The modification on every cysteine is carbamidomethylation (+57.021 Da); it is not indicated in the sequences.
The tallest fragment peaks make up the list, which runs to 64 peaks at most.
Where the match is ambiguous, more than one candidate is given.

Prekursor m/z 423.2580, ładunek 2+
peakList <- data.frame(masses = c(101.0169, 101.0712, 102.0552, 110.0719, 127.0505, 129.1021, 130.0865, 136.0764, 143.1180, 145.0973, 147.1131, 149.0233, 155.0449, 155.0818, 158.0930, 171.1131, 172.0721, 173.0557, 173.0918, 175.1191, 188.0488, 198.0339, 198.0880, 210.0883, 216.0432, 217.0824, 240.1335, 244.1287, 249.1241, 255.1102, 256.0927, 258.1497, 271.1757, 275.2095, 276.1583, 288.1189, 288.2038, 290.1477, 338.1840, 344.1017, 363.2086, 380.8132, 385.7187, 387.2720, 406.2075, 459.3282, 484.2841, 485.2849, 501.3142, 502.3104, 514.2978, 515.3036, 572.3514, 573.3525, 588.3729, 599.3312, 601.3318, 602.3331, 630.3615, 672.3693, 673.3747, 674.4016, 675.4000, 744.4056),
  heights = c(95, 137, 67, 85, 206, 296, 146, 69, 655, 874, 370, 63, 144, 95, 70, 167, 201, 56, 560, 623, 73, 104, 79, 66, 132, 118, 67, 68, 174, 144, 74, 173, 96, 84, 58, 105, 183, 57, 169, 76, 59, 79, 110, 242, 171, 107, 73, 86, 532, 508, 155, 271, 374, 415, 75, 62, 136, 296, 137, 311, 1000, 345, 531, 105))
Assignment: GLSEAIKK
Confidence: 0.95
PTMs: none
Formula: C37H68N10O12
Mass error: -0.4 ppm
Explained intensity: 21%
Cleavages seen: 5 of 7
Measured neutral mass: 844.501 Da
Order taken from the database: G1-L2, A5-I6
Peak identities: a2 = 143.12, y6 = 675.40, y1 = 147.11, y1-H2O = 129.10, b3 = 258.15, b2 = 171.11, y1-NH3 = 130.09, y4 = 459.33, y2 = 275.21, y5 = 588.37, b3-H2O = 240.13, imm E = 102.06
Looks chimeric with: TAASPIER/2 at m/z 422.73, with b2 = 173.09, y1 = 175.12, b3 = 244.13, y4 = 514.30, y5 = 601.33, y6 = 672.37

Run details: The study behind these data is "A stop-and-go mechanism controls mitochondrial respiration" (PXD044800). The sample analysed here came from Saccharomyces cerevisiae. Recorded for this sample: material: mitochondria. The digest was prepared with trypsin. Acquired on Orbitrap Exploris 480.